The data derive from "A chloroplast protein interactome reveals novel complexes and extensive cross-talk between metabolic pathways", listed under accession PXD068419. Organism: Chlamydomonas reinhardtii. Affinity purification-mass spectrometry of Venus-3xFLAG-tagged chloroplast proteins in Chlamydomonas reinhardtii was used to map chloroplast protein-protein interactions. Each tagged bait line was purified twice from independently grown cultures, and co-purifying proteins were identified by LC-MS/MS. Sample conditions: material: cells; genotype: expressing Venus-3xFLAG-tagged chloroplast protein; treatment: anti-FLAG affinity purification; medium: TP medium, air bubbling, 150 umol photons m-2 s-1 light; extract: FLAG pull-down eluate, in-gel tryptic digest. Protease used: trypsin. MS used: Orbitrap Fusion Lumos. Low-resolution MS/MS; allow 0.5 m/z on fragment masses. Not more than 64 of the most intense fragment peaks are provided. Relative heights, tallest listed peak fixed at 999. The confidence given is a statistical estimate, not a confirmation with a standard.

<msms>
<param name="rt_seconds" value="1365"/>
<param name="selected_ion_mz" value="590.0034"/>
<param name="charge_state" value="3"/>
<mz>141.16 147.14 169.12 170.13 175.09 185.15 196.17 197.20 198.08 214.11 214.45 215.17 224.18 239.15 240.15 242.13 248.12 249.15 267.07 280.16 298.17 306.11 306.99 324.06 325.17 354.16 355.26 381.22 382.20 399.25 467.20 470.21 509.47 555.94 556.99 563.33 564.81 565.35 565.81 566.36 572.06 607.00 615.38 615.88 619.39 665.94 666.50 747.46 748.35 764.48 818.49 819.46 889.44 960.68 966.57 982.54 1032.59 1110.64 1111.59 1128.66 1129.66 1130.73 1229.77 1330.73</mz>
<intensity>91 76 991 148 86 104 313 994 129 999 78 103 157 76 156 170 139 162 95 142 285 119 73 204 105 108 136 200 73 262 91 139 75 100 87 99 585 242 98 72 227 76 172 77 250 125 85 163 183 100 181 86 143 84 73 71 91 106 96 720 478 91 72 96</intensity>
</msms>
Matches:
  QIPVTTPAAAAKGGKETK [firm]
Modified residues: none
Monoisotopic mass: 1766.9890 Da
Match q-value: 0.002
Protein match: Nucleoplasmin-like domain-containing protein (CHLRE_12g551050v5, A0A2K3D658)
Protein positions: 288-305
Taxon: Chlamydomonas reinhardtii
Neutral mass: 1766.988 Da
Order not fixed by the main ion series: Q1-I2, P3-V4, P7-A8, G13-E16
Assignments: a2+ at 214.11, y12+ at 1128.66, y12++ at 564.81, y12+ 13C at 1129.66, y6+ at 619.39, y8+ at 818.49, y13++ at 615.38, b2+ at 242.13, y7+ at 747.46, b2-H2O+ at 224.18, y9+ at 889.44, y2+ at 248.12, y14++ at 665.94, y12-H2O+ at 1110.64, y12-H2O++ at 555.94, y14+ at 1330.73, y8+ 13C at 819.46, y10+ at 960.68, y1+ at 147.14, y13+ at 1229.77